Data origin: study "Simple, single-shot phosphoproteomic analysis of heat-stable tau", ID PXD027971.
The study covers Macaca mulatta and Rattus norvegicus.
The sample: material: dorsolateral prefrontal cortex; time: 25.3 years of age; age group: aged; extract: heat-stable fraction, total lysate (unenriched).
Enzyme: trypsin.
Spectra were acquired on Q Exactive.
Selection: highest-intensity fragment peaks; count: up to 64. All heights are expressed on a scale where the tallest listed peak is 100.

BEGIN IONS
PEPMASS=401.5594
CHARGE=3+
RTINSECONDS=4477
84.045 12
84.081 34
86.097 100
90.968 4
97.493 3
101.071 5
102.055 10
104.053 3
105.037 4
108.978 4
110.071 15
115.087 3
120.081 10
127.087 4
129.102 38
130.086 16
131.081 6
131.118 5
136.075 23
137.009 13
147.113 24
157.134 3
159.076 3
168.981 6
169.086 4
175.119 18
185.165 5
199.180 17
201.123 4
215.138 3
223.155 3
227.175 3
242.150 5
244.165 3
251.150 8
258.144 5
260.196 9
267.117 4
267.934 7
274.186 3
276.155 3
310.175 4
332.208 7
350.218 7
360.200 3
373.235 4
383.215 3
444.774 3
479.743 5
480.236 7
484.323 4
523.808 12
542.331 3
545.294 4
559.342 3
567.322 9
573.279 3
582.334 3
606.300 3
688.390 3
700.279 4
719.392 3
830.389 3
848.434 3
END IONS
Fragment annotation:
147.11 → y1 +K
260.20 → y2 +L
582.33 → y5 +NHA
719.39 → y6 +H
360.20 → y6++
848.43 → y7 +E
545.29 → y9++ +LQ
227.18 → b2 +LL
129.10 → y1-H2O
130.09 → y1-NH3
479.74 → y8-H2O++
480.24 → y8-NH3++
199.18 → a2
84.05 → E-H2O immonium
84.08 → K-NH3 immonium
86.10 → L/I immonium
101.07 → Q immonium
102.06 → E immonium
110.07 → H immonium
Peptide call: LLQEHNHALK, 99%
Theoretical neutral mass: 1201.6568 Da; Precursor mass error: -0.3 ppm; Source protein: Optineurin (OPTN, Q861Q8); Precursor neutral mass: 1201.656 Da; Order taken from the database: N6-A8